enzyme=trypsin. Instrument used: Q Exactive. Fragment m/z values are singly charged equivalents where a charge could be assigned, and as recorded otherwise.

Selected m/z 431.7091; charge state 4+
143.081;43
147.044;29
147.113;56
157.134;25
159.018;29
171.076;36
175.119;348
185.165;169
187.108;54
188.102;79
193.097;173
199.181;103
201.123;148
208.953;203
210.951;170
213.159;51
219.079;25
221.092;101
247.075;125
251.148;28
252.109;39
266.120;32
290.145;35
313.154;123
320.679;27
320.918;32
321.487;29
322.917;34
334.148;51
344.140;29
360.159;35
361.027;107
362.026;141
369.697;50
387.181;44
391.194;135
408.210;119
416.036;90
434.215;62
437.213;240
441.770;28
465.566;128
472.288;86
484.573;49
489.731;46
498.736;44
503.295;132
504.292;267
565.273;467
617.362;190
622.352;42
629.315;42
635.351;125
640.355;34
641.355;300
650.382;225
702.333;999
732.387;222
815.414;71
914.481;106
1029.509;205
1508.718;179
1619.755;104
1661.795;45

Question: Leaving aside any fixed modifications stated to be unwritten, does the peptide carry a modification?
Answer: No, none.

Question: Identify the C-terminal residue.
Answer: Arginine, i.e. R.

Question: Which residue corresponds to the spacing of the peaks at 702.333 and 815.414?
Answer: The gap comes to 113.081. The residue that fits is leucine or isoleucine (L/I), residue mass 113.084.

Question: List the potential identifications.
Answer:
1) NTGGHDIDVIHQFDR (99%)

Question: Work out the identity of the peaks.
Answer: 702.333 y5; 565.273 y4; 175.119 y1; 437.213 y3; 1029.509 y8; 1508.718 y13; 185.165 int. VI-CO; 465.566 y11+++; 408.210 y6++; 914.481 y7; 188.102 a2; 815.414 y6; 213.159 int. VI; 484.573 y12+++; 387.181 b11+++; 629.315 y10++; 252.109 int. GGH; 290.145 y2; 251.148 int. IH

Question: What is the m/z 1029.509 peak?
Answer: m/z 1029.509: y8, the last 8 residues (DVIHQFDR), charge 1+.

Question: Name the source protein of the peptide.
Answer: WD_REPEATS_REGION domain-containing protein (CELE_F49D11.10, A7DT40), residues 201 to 215.